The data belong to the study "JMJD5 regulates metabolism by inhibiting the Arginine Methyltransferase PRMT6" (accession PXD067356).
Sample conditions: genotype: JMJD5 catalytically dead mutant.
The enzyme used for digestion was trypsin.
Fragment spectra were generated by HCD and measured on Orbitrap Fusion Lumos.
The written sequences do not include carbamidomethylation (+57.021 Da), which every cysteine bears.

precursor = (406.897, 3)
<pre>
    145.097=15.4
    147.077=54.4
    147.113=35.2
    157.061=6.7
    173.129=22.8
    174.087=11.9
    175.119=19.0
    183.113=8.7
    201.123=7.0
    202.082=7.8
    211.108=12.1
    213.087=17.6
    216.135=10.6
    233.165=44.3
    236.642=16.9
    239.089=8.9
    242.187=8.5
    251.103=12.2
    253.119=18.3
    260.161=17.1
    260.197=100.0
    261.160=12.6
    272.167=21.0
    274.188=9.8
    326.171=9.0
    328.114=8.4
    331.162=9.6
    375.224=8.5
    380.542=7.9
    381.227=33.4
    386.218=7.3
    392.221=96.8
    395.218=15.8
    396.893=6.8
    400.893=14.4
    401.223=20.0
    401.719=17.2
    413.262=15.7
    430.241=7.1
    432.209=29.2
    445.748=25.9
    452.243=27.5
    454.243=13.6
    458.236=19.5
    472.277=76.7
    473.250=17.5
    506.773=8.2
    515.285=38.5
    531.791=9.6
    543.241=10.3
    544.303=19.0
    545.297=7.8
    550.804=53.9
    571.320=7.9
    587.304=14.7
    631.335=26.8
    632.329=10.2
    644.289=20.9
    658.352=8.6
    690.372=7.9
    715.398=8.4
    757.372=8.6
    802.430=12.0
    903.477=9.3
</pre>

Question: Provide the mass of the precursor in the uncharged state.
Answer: Computed: 1217.669 Da. Method: (m/z − 1.00728) × 3.

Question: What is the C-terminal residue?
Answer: The residue is arginine (R).

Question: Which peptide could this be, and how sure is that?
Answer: TAREISMRVR (confidence 99%)

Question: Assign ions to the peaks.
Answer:
y9-NH3++ 550.804
y8-NH3++ 515.285
y6++ 381.227
y5-NH3+ 631.335
y7++ 445.748
parent-NH3+++ 401.223
b4+ 458.236
y4-NH3+ 544.303
y1+ 175.119
b8++ 473.250
y3-NH3+ 413.262
a2+ 145.097
parent-H2O+++ 400.893
y2+ 274.188
b6+ 658.352
b5+ 571.320
a4+ 430.241

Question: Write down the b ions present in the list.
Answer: b4, b5, b6 and b8.

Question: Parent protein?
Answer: PDZ domain-containing protein 11 (PDZD11, Q5EBL8, Homo sapiens), residues 116 to 125 (shared; other genes: 1).

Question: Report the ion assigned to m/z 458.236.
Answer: That's b4+ at m/z 458.236, in other words the first 4 residues (TARE), charge 1+.